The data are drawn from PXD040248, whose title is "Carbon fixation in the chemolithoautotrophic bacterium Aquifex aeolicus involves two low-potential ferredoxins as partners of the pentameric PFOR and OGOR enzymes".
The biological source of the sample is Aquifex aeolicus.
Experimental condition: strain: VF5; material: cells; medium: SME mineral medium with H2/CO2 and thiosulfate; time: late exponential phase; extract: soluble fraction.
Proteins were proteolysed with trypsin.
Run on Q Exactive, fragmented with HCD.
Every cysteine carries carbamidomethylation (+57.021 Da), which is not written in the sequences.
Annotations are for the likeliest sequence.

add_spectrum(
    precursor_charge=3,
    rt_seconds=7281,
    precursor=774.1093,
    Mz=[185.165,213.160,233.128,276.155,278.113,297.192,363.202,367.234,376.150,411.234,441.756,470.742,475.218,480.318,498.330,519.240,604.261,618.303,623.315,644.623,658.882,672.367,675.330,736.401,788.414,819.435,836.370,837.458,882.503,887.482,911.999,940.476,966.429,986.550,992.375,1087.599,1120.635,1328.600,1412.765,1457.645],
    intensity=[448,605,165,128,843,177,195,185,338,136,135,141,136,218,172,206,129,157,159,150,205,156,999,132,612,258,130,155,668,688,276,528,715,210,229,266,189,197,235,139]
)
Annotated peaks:
185.165,a(2)
213.160,b(2)
276.155,y(2)
297.192,PAK internal
411.234,PAKN internal
480.318,b(5)-H2O
498.330,b(5)
519.240,y(4)
618.303,y(5)
623.315,PAKNPD internal
658.882,b(13)-H2O++
675.330,y(6)
788.414,y(7)
819.435,y(15)-NH3++
887.482,y(8)
911.999,y(17)++
986.550,y(9)
1087.599,y(10)
1120.635,b(11)
1412.765,y(13)
Best match: VIITAPAKNPDITVVLGVNEEK
Match probability: 99%
Elemental formula: C104H178N26O33; Calculated mass: 2319.3050 Da; Bond coverage: 12 of 21; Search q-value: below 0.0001; Source protein: Glyceraldehyde-3-phosphate dehydrogenase (gap, O67161); Species: Aquifex aeolicus; Neutral mass: 2319.306 Da; Residues the ladder does not order: V1-I2, I3-A5, P6-N9, P10-D11, N19-E20, E21-K22
Looks chimeric with: GGYIPYDVESGEDPKEYFEK [z=3] - b(3) 278.113, y(7) 940.476, y(11) 1328.600, y(12) 1457.645